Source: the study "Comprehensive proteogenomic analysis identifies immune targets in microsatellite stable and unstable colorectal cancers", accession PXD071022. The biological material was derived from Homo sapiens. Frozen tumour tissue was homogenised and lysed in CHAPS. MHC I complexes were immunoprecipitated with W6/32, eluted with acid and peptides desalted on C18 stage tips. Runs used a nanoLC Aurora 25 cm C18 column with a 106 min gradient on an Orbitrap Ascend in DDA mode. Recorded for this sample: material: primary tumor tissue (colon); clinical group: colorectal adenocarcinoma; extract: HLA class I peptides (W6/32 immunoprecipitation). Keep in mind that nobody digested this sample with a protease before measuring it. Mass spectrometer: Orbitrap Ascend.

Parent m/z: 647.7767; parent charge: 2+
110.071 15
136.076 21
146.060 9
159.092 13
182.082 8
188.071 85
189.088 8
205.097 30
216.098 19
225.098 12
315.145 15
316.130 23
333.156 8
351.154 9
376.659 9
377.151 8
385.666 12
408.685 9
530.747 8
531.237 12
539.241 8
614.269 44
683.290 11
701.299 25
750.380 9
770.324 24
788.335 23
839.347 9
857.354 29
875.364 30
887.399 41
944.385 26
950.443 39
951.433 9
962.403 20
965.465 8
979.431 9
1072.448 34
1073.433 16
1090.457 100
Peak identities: 205.097 (y1 +W), 333.156 (y2 +Q), 225.098 (b2 +HS), 614.269 (b5 +FNQ), 701.299 (b6 +S), 351.154 (b6(2+)), 788.335 (b7 +S), 875.364 (b8 +S), 962.403 (b9 +S), 1090.457 (b10 +Q), 315.145 (y2-H2O), 316.130 (y2-NH3), 683.290 (b6-H2O), 770.324 (b7-H2O), 385.666 (b7-H2O(2+)), 857.354 (b8-H2O), 944.385 (b9-H2O), 1072.448 (b10-H2O), 1073.433 (b10-NH3), 216.098 (internal-QS), 110.071 (imm. H), 159.092 (imm. W)
What it could be: {"HSFNQSSSSQW": "99%"}
Calculated monoisotopic mass: 1293.5374 Da; Backbone bonds with an ion: 7 of 10; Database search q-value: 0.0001; Species: Homo sapiens; Order taken from the database: H1-S2, F3-Q5